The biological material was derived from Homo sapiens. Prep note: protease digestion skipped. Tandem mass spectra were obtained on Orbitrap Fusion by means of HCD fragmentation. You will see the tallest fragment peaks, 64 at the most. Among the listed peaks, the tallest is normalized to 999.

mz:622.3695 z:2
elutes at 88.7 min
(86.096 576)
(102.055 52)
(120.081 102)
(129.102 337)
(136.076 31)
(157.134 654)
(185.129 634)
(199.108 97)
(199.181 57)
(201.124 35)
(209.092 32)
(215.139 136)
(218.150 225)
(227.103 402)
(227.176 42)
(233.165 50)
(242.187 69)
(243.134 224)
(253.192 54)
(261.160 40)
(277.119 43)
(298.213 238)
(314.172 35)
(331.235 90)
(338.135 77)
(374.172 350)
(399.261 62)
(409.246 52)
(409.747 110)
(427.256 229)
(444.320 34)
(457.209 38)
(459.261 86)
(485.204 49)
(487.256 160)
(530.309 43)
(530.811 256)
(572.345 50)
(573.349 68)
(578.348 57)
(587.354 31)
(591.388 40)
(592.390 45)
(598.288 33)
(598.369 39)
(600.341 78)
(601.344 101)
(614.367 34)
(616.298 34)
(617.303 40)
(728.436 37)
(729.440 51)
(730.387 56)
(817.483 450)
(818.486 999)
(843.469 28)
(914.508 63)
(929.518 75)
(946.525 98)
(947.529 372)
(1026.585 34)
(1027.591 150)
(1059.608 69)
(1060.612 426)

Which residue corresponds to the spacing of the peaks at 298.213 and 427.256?
Measured gap 129.043 versus residue mass 129.043: a match to glutamate (E).

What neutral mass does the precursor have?
That works out to 1242.724 Da: (m/z − 1.00728) × 2.

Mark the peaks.
a2 157.134
b2 185.129
immonium L/I 86.096
y7 817.483
internal PEF 374.172
b3 298.213
b4 427.256
y2 218.150
internal PEFI 487.256
immonium F 120.081
y8 946.525
y3 331.235
internal PEFIL 600.341
y9 1059.608
a4 399.261
immonium E 102.055
y7 2+ 409.246
y9 2+ 530.309
y5 591.388
internal PEFILK 728.436
y2-NH3 201.124
b9 1026.585
y4 444.320

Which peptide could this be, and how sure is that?
ALLEPEFILKA
ID confidence: 0.99
Alternatives: n/a

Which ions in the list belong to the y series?
y2, y3, y4, y5, y7, y8 and y9.

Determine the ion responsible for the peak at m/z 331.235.
That's y3 at m/z 331.235, in other words the last 3 residues (LKA), charge 1+.